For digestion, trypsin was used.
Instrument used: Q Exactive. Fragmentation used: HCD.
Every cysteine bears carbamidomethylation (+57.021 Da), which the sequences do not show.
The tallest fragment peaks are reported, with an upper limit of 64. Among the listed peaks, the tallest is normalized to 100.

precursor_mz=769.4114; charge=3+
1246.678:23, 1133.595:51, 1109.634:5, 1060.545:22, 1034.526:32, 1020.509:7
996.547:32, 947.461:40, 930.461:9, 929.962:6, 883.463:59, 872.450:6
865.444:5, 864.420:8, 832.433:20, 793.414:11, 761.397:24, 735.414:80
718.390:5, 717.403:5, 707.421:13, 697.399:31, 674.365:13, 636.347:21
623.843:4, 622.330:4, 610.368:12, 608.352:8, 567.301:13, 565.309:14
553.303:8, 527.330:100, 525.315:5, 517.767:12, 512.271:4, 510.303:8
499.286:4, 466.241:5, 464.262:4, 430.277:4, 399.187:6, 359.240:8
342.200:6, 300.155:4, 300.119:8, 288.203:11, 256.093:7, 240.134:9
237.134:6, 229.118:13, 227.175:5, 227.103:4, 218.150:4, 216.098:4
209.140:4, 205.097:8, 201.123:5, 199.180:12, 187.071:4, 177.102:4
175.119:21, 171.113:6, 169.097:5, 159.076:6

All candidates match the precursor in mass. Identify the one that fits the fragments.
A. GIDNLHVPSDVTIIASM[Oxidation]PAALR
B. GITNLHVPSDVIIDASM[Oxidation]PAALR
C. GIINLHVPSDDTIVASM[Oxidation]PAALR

B

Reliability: high
Marked peaks: 175.119: y1 | 288.203: y2 | 359.240: y3 | 430.277: y4 | 527.330: y5 | 674.365: y6 | 761.397: y7 | 832.433: y8 | 947.461: y9 | 1060.545: y10 | 171.113: b2 | 499.286: b5 | 636.347: b6 | 735.414: b7 | 1034.526: b10 | 517.767: b10^2+ | 1133.595: b11 | 567.301: b11^2+ | 1246.678: b12 | 623.843: b12^2+ | 510.303: y5-NH3 | 610.368: y6-CH4SO | 697.399: y7-CH4SO | 883.463: y9-CH4SO | 996.547: y10-CH4SO | 1109.634: y11-CH4SO | 717.403: b7-H2O | 718.390: b7-NH3 | 930.461: b18-NH3^2+ | 608.352: a6 | 707.421: a7 | 159.076: AS internal | 169.097: PA internal | 187.071: DA internal | 199.180: II-CO internal | 201.123: ID-CO internal | 209.140: HV-CO internal | 216.098: TN internal | 227.175: II internal | 229.118: ID internal | 237.134: HV internal | 240.134: PAA internal | 300.119: PSD internal | 300.155: IDA internal | 342.200: IID internal | 399.187: VPSD internal | 464.262: NLHV internal | 466.241: TNLH internal | 512.271: PSDVI internal